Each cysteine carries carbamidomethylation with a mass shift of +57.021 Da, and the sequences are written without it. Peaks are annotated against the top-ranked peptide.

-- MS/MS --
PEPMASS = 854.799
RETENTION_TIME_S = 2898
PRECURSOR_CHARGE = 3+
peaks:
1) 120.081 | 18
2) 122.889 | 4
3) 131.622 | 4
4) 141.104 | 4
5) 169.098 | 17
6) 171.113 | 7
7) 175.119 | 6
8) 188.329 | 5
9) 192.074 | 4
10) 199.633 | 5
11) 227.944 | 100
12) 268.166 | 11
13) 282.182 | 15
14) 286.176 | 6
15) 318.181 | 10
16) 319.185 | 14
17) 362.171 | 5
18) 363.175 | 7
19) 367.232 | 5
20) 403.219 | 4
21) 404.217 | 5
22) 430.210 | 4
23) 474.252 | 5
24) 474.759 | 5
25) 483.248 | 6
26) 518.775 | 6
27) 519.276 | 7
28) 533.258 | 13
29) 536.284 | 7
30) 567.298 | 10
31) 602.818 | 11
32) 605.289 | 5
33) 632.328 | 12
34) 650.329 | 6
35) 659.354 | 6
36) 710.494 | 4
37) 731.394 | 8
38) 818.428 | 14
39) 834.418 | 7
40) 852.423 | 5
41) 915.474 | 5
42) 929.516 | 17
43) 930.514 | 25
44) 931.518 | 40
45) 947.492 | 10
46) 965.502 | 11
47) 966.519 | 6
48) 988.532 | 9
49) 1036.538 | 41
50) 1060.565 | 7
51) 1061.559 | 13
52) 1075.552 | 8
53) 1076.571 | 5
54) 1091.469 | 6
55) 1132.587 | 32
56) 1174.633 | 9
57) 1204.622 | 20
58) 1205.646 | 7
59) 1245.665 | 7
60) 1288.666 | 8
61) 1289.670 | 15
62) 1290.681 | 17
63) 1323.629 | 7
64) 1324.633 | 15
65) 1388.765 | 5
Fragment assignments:
y3 +QEK: 404.217
y4 +E: 533.258
y5 +V: 632.328
y6 +V: 731.394
y7 +S: 818.428
y8 +L: 931.518
y9 +G: 988.532
y10 +S: 1075.552
y11 +G: 1132.587
y12 +L: 1245.665
b2 +AV: 171.113
b5 +DHI: 536.284
b6 +N: 650.329
b8 +TT: 852.423
b9 +I: 965.502
b9^2: 483.248
b10 +A: 1036.538
b10^2: 518.775
b11^2 +P: 567.298
b12 +A: 1204.622
b12^2: 602.818
b13^2 +L: 659.354
b8-H2O: 834.418
b9-H2O: 947.492
b9-H2O^2: 474.252
internal-AP-CO: 141.104
internal-AP: 169.098
internal-TIA-H2O: 268.166
internal-IAP: 282.182
internal-TIA: 286.176
b10^2 iso1: 519.276
Candidate peptides:
* AVDHINTTIAPALLGSGLSVVEQEK (0.99)
PTMs: none; Theoretical neutral mass: 2561.3701 Da; Backbone bonds with an ion: 18 of 24; Protein: phosphopyruvate hydratase (Eno2, G5CAR8); Organism: Heterocephalus glaber; Stretches of unproven order: A1-V2, D3-I5, Q23-K25

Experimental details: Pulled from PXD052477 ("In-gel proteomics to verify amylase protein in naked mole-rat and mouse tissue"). The study's record names Mus musculus and Heterocephalus glaber. Conditions of this sample: extract: in-gel tryptic digest. Protease used: trypsin. Mass spectrometer: Orbitrap Exploris 480. Fragmentation method: HCD.